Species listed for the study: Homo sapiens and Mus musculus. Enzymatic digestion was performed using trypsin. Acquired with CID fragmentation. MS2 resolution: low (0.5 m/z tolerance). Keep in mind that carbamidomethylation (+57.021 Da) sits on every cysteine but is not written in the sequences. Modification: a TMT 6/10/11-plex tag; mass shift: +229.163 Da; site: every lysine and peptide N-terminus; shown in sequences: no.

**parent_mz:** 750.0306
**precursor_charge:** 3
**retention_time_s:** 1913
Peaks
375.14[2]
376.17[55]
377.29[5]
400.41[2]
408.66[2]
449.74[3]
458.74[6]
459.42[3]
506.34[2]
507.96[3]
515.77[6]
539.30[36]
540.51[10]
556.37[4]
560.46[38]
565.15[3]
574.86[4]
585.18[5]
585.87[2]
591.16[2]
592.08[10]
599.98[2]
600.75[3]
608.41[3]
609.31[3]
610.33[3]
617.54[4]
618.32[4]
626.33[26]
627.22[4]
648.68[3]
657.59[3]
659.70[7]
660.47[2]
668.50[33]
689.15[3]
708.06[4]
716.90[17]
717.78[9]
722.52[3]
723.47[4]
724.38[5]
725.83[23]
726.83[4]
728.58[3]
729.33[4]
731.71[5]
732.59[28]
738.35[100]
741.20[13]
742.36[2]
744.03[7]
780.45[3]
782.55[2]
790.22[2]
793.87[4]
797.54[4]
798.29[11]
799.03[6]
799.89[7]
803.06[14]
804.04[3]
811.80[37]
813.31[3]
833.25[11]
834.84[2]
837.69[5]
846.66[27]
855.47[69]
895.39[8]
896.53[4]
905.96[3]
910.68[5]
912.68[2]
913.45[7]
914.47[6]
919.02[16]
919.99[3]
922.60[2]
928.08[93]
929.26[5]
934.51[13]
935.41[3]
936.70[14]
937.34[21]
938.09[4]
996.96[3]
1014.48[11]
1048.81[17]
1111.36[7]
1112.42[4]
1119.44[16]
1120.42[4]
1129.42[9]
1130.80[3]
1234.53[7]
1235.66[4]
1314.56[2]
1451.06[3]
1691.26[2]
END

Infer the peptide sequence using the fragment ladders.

Neutral precursor mass: 2247.070 Da, from m/z 750.0306 at charge 3+.

y series, read from the C-terminus, beginning at water plus a proton (19.018):
y1 376.17: +357.15 = K(+229.16)
y2 539.30: +163.13 = Y
y3 626.33: +87.03 = S
y4 741.20: +114.87 = D
y5 798.29: +57.09 = G
y6 913.45: +115.16 = D
y7 1014.48: +101.03 = T
y8 1129.42: +114.94 = D
y10 1314.56: +185.14 = tentatively A + N, or G + Q, order unknown
From the final y ion to the whole peptide (MH+): 933.52 = a stretch of undetermined residues

Stepping through the b ions from the N-terminus, beginning from a proton (1.007):
b(n) 585.18: +584.17 = a stretch of undetermined residues
b(n) 732.59: +147.41 = maybe F, or M(+15.99)
b(n) 833.25: +100.66 = T
b(n) 934.51: +101.26 = T
b(n) 1119.44: +184.93 = tentatively A + N, or G + Q, order unknown
b(n) 1234.53: +115.09 = D

Sequence with mass gaps: (584.17 Da)(147.41 Da)TT(184.93 Da)DTDGDSYK.

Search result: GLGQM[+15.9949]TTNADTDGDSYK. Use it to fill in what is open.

[+229.1629]-GLGQ accounts for the 584.17 gap (calc. 584.349).
M[+15.9949] accounts for the 147.41 gap (calc. 147.035).
NA accounts for the 184.93 gap (calc. 185.080).
Calculated mass 2247.073 Da; observed 2247.070 Da.

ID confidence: very strong
Fragment annotation:
  376.17 y1
  377.29 y1 M+1
  539.30 y2
  560.46 b9^2
  585.18 b4
  592.08 y9-18^2 or y9-17^2
  600.75 y9^2
  626.33 y3
  627.22 y3 M+1
  668.50 b11^2
  716.90 b12-18^2
  724.38 y4-17
  725.83 b12^2
  732.59 b5
  741.20 y4
  742.36 y4 M+1
  780.45 y5-18
  798.29 y5
  803.06 b14-18^2
  811.80 b14^2
  833.25 b6
  846.66 b15-18^2
  855.47 b15^2
  895.39 y6-18
  913.45 y6
  928.08 b16-18^2
  934.51 b7
  935.41 b7 M+1
  937.34 b16^2
  1014.48 y7
  1119.44 b9
  1120.42 b9 M+1
  1129.42 y8
  1234.53 b10
  1235.66 b10 M+1
  1314.56 y10